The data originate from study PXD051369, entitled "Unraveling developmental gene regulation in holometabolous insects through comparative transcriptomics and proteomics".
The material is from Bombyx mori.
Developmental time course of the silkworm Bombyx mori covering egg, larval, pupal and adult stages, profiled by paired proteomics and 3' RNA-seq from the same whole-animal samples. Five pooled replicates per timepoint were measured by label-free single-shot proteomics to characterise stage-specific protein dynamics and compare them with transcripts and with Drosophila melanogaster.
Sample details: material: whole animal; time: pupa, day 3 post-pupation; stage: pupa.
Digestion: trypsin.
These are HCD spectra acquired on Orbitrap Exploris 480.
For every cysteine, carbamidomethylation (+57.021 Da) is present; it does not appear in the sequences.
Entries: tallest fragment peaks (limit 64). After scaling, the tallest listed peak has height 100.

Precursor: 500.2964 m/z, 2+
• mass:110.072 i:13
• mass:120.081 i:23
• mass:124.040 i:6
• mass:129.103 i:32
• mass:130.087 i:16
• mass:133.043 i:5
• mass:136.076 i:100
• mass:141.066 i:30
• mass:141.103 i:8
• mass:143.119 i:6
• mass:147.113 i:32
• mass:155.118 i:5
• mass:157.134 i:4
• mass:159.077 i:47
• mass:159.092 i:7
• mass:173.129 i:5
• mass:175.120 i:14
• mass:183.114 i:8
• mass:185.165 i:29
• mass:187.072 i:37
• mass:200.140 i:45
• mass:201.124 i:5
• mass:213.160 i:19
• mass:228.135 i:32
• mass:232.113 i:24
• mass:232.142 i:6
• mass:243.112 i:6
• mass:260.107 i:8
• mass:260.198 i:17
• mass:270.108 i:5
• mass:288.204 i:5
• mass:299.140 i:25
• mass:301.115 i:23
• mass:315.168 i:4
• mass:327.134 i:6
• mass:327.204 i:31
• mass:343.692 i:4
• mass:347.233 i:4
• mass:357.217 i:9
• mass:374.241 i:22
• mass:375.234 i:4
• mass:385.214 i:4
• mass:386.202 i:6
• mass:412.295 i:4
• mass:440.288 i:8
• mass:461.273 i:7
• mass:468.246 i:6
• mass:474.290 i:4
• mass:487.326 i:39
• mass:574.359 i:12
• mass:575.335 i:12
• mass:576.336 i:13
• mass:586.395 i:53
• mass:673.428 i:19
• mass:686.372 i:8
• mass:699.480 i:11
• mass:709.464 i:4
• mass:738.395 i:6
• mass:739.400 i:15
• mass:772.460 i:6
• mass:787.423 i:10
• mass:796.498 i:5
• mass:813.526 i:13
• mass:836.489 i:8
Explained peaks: 147.113 (y(1) +K); 260.198 (y(2) +I); 374.241 (y(3) +N); 487.326 (y(4) +L); 586.395 (y(5) +V); 699.480 (y(6) +I); 813.526 (y(7) +N); 187.072 (b(2) +GE); 301.115 (b(3) +N); 129.103 (y(1)-H2O); 130.087 (y(1)-NH3); 357.217 (y(3)-NH3); 796.498 (y(7)-NH3); 159.077 (a(2)); 327.204 (internal NIV); 440.288 (internal NIVL)
Top candidate: GENIVLNIK
Assignment confidence: secure
PTMs: none
Mass error: +2.2 ppm
Bonds covered: 7 of 8
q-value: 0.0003
Species: Bombyx mori
Neutral mass: 998.578 Da